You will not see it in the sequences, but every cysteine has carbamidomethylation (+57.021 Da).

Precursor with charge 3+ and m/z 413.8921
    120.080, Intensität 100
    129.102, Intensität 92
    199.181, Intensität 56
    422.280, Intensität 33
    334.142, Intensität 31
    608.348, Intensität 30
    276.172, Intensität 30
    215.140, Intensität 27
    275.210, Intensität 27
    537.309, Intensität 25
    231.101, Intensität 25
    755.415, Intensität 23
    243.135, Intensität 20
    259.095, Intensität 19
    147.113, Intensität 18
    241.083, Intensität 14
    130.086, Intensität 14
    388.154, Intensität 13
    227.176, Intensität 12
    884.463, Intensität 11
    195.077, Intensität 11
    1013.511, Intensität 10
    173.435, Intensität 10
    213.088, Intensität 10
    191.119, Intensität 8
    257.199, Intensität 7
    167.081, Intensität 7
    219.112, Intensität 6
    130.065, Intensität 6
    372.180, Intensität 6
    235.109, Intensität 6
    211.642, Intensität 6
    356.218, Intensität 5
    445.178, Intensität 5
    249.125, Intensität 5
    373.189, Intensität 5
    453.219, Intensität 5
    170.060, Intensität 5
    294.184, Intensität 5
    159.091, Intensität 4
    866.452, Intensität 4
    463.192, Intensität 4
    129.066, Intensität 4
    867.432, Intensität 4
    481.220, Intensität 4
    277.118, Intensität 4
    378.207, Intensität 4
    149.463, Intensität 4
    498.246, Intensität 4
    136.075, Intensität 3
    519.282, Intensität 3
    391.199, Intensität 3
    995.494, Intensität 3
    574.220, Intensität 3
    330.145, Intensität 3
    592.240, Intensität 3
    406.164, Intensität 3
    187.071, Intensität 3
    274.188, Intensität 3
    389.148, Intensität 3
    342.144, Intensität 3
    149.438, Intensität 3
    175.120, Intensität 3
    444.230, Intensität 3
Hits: {"IIEEFADFKK": "99%"}
Mods: none; Formula: C59H90N12O17; Error: -0.2 ppm; Intensity explained: 85%; Bond coverage: 8 of 9; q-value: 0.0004; Protein: Oligoendopeptidase, M3 family (HMPREF0397_0887, D5RCF2); Position in protein: 39-48; Protein's organism: Fusobacterium nucleatum; Measured neutral mass: 1238.654 Da
Ions assigned:
120.080	Imm-F
129.102	y1-18
199.181	a2
422.280	y3
334.142	int(FAD)
608.348	y5
276.172	int(FK)
215.140	int(IE-28)
275.210	y2
537.309	y4
231.101	int(EE-28)
755.415	y6
243.135	int(IE)
259.095	int(EE)
147.113	y1
241.083	int(EE-18)
130.086	y1-17
388.154	int(EEF-18)
227.176	b2
884.463	y7
1013.511	y8
191.119	int(FA-28)
257.199	y2-18
219.112	int(FA)
372.180	int(IEE)
211.642	y3^2+
356.218	b3
249.125	int(EF-28)
866.452	y7-18
867.432	y7-17
277.118	int(EF)
378.207	y6^2+
498.246	y8-18^2+
391.199	int(DFK)
995.494	y8-18
406.164	int(EEF)
187.071	int(AD)

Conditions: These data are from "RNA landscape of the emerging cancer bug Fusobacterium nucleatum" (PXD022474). Organism of origin: Fusobacterium nucleatum subsp. nucleatum ATCC 23726. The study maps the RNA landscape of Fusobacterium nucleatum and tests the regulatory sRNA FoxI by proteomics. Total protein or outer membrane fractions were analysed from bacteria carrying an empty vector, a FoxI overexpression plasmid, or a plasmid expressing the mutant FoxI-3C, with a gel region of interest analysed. Experimental condition: strain: ATCC 23726. The digestion used trypsin. Instrument: Orbitrap Fusion; fragmentation: HCD.